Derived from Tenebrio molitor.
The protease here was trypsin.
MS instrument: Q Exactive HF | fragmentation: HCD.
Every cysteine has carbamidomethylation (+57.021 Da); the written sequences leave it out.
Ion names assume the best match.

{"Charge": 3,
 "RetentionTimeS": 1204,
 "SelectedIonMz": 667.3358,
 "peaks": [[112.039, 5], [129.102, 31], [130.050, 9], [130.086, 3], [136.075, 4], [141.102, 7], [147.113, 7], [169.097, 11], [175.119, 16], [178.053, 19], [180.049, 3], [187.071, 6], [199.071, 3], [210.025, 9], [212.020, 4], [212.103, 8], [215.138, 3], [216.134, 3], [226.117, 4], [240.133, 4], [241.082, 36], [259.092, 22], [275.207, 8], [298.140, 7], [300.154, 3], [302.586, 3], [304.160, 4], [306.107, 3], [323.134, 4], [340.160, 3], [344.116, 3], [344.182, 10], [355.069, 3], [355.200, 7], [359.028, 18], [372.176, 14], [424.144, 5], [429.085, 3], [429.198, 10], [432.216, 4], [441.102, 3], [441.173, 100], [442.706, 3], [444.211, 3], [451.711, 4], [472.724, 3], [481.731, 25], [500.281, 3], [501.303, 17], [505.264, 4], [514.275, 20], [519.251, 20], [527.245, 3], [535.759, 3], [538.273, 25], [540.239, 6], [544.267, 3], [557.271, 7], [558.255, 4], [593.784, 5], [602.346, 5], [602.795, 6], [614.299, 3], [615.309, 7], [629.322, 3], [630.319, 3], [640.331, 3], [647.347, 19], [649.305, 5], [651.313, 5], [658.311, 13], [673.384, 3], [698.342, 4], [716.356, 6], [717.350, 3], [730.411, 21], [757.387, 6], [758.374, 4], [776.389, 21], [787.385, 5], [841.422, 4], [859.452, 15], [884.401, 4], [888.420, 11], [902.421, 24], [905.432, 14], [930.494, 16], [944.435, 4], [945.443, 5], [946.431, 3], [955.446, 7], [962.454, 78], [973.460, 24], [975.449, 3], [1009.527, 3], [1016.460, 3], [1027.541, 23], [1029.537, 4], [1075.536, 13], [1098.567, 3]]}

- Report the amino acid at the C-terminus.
  Lysine, i.e. K.

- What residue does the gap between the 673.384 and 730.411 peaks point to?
  It works out to 57.027, which fits glycine (G) (residue mass 57.021).

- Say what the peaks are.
  y1-H2O 129.102, b11 973.460, b10 902.421, y10 1027.541, y7 730.411, y10++ 514.275, y4 501.303, y9 930.494, y8 859.452, y2 275.207, y1 147.113, internal PAE 298.140, b4-NH3 355.200, b11-H2O 955.446, b7 615.309, b8 716.356, b9 787.385, y5 602.346, b8-H2O 698.342, b10-H2O 884.401, internal APA 240.133, y10-H2O++ 505.264, b10++ 451.711, y1-NH3 130.086, b10-H2O++ 442.706, b6 544.267, y6 673.384, b2 216.134, b6-NH3 527.245, b12++ 535.759, y11 1098.567, y10-H2O 1009.527

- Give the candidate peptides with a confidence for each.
  * KSVGGDATADAPAEGATPEKK: 0.99

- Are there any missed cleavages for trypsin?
  Missed after K1 and K20; count 2.